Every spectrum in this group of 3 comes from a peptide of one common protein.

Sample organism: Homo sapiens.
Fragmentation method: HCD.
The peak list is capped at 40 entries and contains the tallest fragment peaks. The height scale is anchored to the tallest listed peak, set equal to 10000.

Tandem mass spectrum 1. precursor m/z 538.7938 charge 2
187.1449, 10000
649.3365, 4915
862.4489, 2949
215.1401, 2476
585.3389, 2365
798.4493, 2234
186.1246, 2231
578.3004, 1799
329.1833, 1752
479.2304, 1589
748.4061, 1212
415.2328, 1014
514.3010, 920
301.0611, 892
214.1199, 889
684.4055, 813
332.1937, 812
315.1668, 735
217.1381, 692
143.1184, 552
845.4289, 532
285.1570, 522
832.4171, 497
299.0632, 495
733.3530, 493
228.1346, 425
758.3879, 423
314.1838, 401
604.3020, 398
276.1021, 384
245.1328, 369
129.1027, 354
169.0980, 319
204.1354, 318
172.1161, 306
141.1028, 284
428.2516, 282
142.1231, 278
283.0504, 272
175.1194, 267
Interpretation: TLNVAVM(+15.99)QGK 99%
Annotation:
187.1449, 10000 = a(2)
649.3365, 4915 = y(6)
862.4489, 2949 = y(8)
215.1401, 2476 = b(2)
585.3389, 2365 = y(6)-CH4SO
798.4493, 2234 = y(8)-CH4SO
186.1246, 2231 = y(2)-H2O
578.3004, 1799 = y(5)
329.1833, 1752 = b(3)
479.2304, 1589 = y(4)
748.4061, 1212 = y(7)
415.2328, 1014 = y(4)-CH4SO
514.3010, 920 = y(5)-CH4SO
301.0611, 892 = unassigned
214.1199, 889 = internal NV
684.4055, 813 = y(7)-CH4SO
332.1937, 812 = y(3)
315.1668, 735 = y(3)-NH3
217.1381, 692 = unassigned
143.1184, 552 = unassigned
845.4289, 532 = y(8)-NH3
285.1570, 522 = internal NVA
832.4171, 497 = unassigned
299.0632, 495 = unassigned
733.3530, 493 = unassigned
228.1346, 425 = internal LN
758.3879, 423 = unassigned
314.1838, 401 = y(3)-H2O
604.3020, 398 = unassigned
276.1021, 384 = internal M(+15.99)Q
245.1328, 369 = unassigned
129.1027, 354 = y(1)-H2O
169.0980, 319 = unassigned
204.1354, 318 = y(2)
172.1161, 306 = unassigned
141.1028, 284 = unassigned
428.2516, 282 = b(4)
142.1231, 278 = unassigned
283.0504, 272 = unassigned
175.1194, 267 = unassigned

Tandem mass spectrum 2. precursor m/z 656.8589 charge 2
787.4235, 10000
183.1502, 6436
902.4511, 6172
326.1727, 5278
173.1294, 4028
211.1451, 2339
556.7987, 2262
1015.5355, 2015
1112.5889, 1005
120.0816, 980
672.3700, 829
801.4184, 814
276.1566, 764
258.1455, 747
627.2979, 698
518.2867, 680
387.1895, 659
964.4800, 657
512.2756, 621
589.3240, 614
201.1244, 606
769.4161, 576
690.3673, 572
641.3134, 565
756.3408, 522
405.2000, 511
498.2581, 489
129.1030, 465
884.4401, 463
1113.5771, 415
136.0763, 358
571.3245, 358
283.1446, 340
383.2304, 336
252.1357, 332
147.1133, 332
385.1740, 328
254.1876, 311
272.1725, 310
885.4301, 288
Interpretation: SIPLDPTALEEK 99%
Annotation:
787.4235, 10000 = y(7)
183.1502, 6436 = internal IP-CO
902.4511, 6172 = y(8)
326.1727, 5278 = internal PLD
173.1294, 4028 = a(2)
211.1451, 2339 = internal IP
556.7987, 2262 = y(10)(2+)
1015.5355, 2015 = y(9)
1112.5889, 1005 = y(10)
120.0816, 980 = unassigned
672.3700, 829 = unassigned
801.4184, 814 = unassigned
276.1566, 764 = y(2)
258.1455, 747 = y(2)-H2O
627.2979, 698 = unassigned
518.2867, 680 = y(4)
387.1895, 659 = y(3)-H2O
964.4800, 657 = unassigned
512.2756, 621 = internal PTALE
589.3240, 614 = y(5)
201.1244, 606 = b(2)
769.4161, 576 = y(7)-H2O
690.3673, 572 = y(6)
641.3134, 565 = internal PTALEE
756.3408, 522 = unassigned
405.2000, 511 = y(3)
498.2581, 489 = unassigned
129.1030, 465 = y(1)-H2O
884.4401, 463 = y(8)-H2O
1113.5771, 415 = unassigned
136.0763, 358 = unassigned
571.3245, 358 = unassigned
283.1446, 340 = unassigned
383.2304, 336 = internal PTAL
252.1357, 332 = unassigned
147.1133, 332 = y(1)
385.1740, 328 = internal DPTA
254.1876, 311 = unassigned
272.1725, 310 = unassigned
885.4301, 288 = y(8)-NH3

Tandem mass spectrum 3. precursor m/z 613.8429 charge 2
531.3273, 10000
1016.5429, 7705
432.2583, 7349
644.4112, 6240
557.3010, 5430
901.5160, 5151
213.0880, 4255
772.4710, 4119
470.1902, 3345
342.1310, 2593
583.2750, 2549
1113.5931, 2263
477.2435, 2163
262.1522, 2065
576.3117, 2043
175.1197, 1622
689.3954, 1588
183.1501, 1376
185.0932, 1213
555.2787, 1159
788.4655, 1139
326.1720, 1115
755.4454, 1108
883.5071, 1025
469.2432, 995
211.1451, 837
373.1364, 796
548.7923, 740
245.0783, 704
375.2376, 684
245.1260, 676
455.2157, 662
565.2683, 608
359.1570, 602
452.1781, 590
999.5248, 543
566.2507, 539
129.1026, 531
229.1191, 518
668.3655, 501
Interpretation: LPDEQIVGISR 99%
Annotation:
531.3273, 10000 = y(5)
1016.5429, 7705 = y(9)
432.2583, 7349 = y(4)
644.4112, 6240 = y(6)
557.3010, 5430 = y(10)(2+)
901.5160, 5151 = y(8)
213.0880, 4255 = internal PD
772.4710, 4119 = y(7)
470.1902, 3345 = internal PDEQ
342.1310, 2593 = internal PDE
583.2750, 2549 = b(5)
1113.5931, 2263 = y(10)
477.2435, 2163 = unassigned
262.1522, 2065 = y(2)
576.3117, 2043 = unassigned
175.1197, 1622 = y(1)
689.3954, 1588 = unassigned
183.1501, 1376 = a(2)
185.0932, 1213 = internal PD-CO
555.2787, 1159 = a(5)
788.4655, 1139 = unassigned
326.1720, 1115 = b(3)
755.4454, 1108 = y(7)-NH3
883.5071, 1025 = y(8)-H2O
469.2432, 995 = unassigned
211.1451, 837 = b(2)
373.1364, 796 = internal DEQ
548.7923, 740 = y(10)-NH3(2+)
245.0783, 704 = internal DE
375.2376, 684 = y(3)
245.1260, 676 = y(2)-NH3
455.2157, 662 = b(4)
565.2683, 608 = b(5)-H2O
359.1570, 602 = unassigned
452.1781, 590 = unassigned
999.5248, 543 = unassigned
566.2507, 539 = b(5)-NH3
129.1026, 531 = unassigned
229.1191, 518 = unassigned
668.3655, 501 = unassigned

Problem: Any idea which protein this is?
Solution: Synaptotagmin-12 (SYT12, Q8IV01).

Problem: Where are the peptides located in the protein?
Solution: TLNVAVMQGK (168-177), LPDEQIVGISR (197-207), SIPLDPTALEEK (222-233).

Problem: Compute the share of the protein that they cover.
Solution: They account for 33 of the protein's 421 residues (8%).